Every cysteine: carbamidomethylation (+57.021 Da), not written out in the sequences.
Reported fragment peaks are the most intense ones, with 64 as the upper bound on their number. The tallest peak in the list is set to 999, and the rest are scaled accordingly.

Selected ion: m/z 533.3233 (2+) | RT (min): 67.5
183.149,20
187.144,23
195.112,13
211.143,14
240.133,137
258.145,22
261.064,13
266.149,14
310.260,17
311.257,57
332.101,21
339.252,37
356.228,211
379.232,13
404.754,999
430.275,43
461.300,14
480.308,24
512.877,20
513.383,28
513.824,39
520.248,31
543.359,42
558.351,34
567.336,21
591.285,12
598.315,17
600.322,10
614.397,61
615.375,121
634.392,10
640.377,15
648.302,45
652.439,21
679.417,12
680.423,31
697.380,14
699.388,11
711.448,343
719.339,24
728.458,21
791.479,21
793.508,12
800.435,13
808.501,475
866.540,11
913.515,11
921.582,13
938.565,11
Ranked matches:
1. [Carbamyl]-TLPPALAALR | 0.99
Modifications: carbamylation on the N-terminus | Formula: C48H84N14O13 | Monoisotopic mass: 1064.6342 Da | Precursor mass error: -2.0 ppm | Bonds covered: 6 of 9
Ions assigned: internal LP-CO = 183.149, internal PP = 195.112, internal LP = 211.143, b2-H2O = 240.133, b2 = 258.145, internal PPA = 266.149, y7^2+ = 356.228, internal LPPA = 379.232, y8^2+ = 404.754, y4 = 430.275, y9^2+ = 461.300, y5 = 543.359, y6 = 614.397, y7 = 711.448, y8-NH3 = 791.479, y8 = 808.501, y9 = 921.582

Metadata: Source species: Homo sapiens. Conditions of this sample: strain: BT-474; material: cultured breast cancer cells; extract: full proteome, hydrophilic strong anion exchange fractionation; fraction: 1. Proteolysis was carried out with trypsin. Fragmentation by HCD.